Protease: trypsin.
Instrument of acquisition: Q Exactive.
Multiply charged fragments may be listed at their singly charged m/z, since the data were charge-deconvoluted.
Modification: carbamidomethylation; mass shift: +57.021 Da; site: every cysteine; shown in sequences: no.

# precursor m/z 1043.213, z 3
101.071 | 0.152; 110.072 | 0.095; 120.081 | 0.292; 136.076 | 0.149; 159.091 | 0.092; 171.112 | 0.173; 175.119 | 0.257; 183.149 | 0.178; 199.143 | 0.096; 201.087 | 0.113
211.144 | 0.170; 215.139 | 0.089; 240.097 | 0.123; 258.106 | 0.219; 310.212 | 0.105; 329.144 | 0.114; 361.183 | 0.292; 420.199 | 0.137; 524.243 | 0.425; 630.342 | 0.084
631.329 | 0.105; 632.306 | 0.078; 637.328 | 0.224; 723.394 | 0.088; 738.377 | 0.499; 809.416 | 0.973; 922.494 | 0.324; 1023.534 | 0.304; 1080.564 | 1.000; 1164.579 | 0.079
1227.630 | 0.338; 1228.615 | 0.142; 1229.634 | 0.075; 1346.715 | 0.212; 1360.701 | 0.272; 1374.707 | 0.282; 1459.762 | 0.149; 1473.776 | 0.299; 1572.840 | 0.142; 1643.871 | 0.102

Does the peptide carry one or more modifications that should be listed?
Yes, as follows: oxidation on M7.

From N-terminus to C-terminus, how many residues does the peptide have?
A total of 30 residues.

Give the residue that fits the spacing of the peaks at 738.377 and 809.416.
Measured gap 71.039 versus residue mass 71.037: a match to alanine (A).

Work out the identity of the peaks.
101.071 → immonium Q
110.072 → immonium H
120.081 → immonium F
136.076 → immonium Y
171.112 → b2
175.119 → y1
183.149 → internal-LP-CO
199.143 → internal-VV
201.087 → internal-AE
211.144 → internal-LP
215.139 → internal-TL
240.097 → internal-EQ-H2O
258.106 → internal-EQ
310.212 → internal-PLV
329.144 → internal-AEQ
361.183 → y3
420.199 → internal-PNHA
524.243 → y4
631.329 → b13++
632.306 → b7
637.328 → y5
738.377 → y6
809.416 → y7
922.494 → y8
1023.534 → y9
1080.564 → y10
1164.579 → b12
1227.630 → y11
1346.715 → a14
1374.707 → b14
1473.776 → b15
1572.840 → b16
1643.871 → b17

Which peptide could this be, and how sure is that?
{"IGSGGIM[+15.9949]LPNHAPLVVAEQFGTLATLYGER": "99%"}

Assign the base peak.
The m/z 1080.564 peak is y10, meaning the last 10 residues (GTLATLYGER), charge 1+.

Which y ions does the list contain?
y1, y3, y4, y5, y6, y7, y8, y9, y10 and y11.

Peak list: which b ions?
b2, b7, b12, b13, b14, b15, b16 and b17.